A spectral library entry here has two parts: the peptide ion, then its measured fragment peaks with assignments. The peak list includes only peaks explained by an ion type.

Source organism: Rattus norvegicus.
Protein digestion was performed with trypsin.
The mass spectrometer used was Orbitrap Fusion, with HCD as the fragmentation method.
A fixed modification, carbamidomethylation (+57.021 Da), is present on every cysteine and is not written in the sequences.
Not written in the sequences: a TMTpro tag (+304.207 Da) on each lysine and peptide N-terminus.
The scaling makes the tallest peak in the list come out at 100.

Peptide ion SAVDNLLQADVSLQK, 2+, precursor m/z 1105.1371
305.2145 43 tag ion
392.2463 28 b1
435.2887 10 a2
451.3199 100 y1
463.2835 37 b2
534.3566 7 a3
562.3519 42 b3
579.3785 30 y2
677.3786 48 b4
692.4622 21 y3
763.4272 5 a5
779.4944 35 y4
791.4215 42 b5
876.5109 14 a6
878.5623 17 y5
904.5054 52 b6
989.5950 6 a7
993.5881 13 y6
1017.5891 26 b7
1064.6259 15 y7
1096.6235 6 prec-NH3 2+
1145.6477 12 b8
1192.6848 9 y8
1216.6864 5 b9
1305.7714 6 y9
1331.7115 15 b10
1430.7762 5 b11
Conf.: 0.99

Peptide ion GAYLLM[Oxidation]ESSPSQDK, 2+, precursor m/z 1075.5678
136.0757 7 immonium Y
305.2145 23 tag ion
362.2353 41 b1
405.2781 19 a2
428.1781 10 internal-PSQD
433.2730 58 b2
451.3197 86 y1
566.3476 27 y2
568.3414 36 a3
596.3361 100 b3
677.3809 7 y3-NH3
681.4254 12 a4
694.4030 8 y3
709.4207 93 b4
781.4370 6 y4
794.5091 5 a5
822.5045 55 b5
878.4901 66 y5
905.5402 24 b6-CH4SO
965.5202 10 y6
969.5427 5 b6
1034.5840 8 b7-CH4SO
1052.5508 12 y7
1181.5928 10 y8
1208.6500 5 b9-CH4SO
1254.6370 5 b9-H2O
1264.6301 7 y9-CH4SO
1377.7107 8 y10-CH4SO
1635.8131 8 b13-CH4SO
Conf.: 0.99

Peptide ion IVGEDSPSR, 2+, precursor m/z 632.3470
157.1084 6 y1-H2O
158.0924 22 y1-NH3
175.1190 55 y1
185.0922 8 internal-SP
245.1246 19 y2-NH3
262.1509 73 y2
305.2142 45 tag ion
342.1768 10 y3-NH3
359.2035 8 y3
390.3033 60 a1
418.2982 100 b1
446.2357 76 y4
517.3666 9 b2
561.2627 7 y5
818.4572 10 b5
828.3837 6 y8-H2O
829.3668 14 y8-NH3
846.3945 48 y8
Conf.: 0.99

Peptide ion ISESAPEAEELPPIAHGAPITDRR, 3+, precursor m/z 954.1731
157.1084 9 y1-H2O
158.0924 9 y1-NH3
175.1192 100 y1
201.0871 13 internal-EA
227.1029 33 internal-PE
298.1401 30 internal-APE
305.2148 42 tag ion
313.2101 18 y2-H2O
314.1940 12 y2-NH3
331.2205 71 y2
379.2346 17 internal-PPIA
390.3040 17 a1
418.2990 44 b1
427.1830 21 internal-PEAE
505.3309 15 b2
516.2935 10 internal-PPIAH
547.2974 10 y4
556.2263 14 internal-PEAEE
634.3737 17 b3
692.3832 32 y13-NH3 2+
700.8926 54 y13 2+
721.4064 33 b4
739.4154 42 y6-H2O
757.4340 21 y6
774.4333 12 b5-H2O
792.4436 91 b5
948.5059 14 prec-NH3 3+
1018.5395 13 b7
1070.5671 11 y20 2+
1071.5680 16 b8-H2O
1114.0750 10 y21 2+
1114.5818 17 y21 2+ isotope
1347.6627 20 b10
1383.7555 15 y13-NH3
1460.7476 12 b11
Conf.: 0.99

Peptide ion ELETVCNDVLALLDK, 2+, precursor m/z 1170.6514
275.0809 3 internal-CN
305.2145 31 tag ion
329.1455 3 internal-NDV
390.1080 18 internal-CND
406.2622 17 a1
434.2570 77 b1
451.3199 100 y1
489.1763 8 internal-VCND
519.3466 8 a2
547.3412 30 b2
566.3470 45 y2
648.3889 9 a3
676.3838 54 b3
679.4310 38 y3
749.4364 6 a4
759.4210 11 b4-H2O
777.4315 41 b4
792.5151 25 y4
848.5049 7 a5
858.4898 12 b5-H2O
863.5522 27 y5
876.4998 35 b5
976.6365 12 y6
1008.5357 3 a6
1036.5308 7 b6
1037.5337 8 b6 isotope
1075.7052 7 y7
1076.7076 8 y7 isotope
1150.5750 5 b7
1162.1494 3 prec-NH3 2+
1248.5811 3 b8-NH3
1265.6007 22 b8
1266.6031 24 b8 isotope
1364.6702 9 b9
1365.6708 15 b9 isotope
1460.7378 2 b10-NH3
1477.7529 7 b10
1478.7555 11 b10 isotope
1548.7886 4 b11
Conf.: 0.99